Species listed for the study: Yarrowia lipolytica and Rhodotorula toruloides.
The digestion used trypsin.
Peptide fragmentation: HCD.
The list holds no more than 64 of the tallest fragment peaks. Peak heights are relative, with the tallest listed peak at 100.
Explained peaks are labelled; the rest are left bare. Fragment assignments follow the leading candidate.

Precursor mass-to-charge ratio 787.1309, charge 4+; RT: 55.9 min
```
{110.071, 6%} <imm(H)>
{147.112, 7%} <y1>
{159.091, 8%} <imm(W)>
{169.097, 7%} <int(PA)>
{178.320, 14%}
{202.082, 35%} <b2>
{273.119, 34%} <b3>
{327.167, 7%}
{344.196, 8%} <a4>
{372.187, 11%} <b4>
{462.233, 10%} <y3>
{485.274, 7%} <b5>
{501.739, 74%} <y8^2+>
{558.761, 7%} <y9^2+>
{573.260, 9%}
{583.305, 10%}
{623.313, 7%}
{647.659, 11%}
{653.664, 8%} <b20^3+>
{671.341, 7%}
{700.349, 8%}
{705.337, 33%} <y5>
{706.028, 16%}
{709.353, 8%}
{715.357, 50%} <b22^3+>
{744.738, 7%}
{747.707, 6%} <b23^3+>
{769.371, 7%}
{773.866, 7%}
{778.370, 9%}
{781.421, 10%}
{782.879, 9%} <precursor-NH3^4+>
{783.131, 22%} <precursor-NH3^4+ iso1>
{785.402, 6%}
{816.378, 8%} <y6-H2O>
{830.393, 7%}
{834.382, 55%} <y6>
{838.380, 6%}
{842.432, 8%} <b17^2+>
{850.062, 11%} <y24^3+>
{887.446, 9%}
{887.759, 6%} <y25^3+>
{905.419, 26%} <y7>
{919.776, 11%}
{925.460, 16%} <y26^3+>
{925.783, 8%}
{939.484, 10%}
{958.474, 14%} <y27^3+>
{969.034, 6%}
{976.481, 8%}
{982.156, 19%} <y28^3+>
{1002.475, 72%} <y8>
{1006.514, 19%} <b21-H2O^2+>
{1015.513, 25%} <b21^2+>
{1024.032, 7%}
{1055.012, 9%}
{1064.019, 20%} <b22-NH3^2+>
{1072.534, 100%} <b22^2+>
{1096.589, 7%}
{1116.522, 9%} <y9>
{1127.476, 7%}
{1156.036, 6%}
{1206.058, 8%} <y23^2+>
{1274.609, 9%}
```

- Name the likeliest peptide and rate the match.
  SNAVLLHTGLSASSHAHSTSANPAEGWWEK
Match probability: 99%

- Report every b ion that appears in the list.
  b2, b3, b4, b5, b17, b20, b21, b22 and b23.

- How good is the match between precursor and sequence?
  m/z calculated: 787.1326. Resulting error: -2.2 ppm.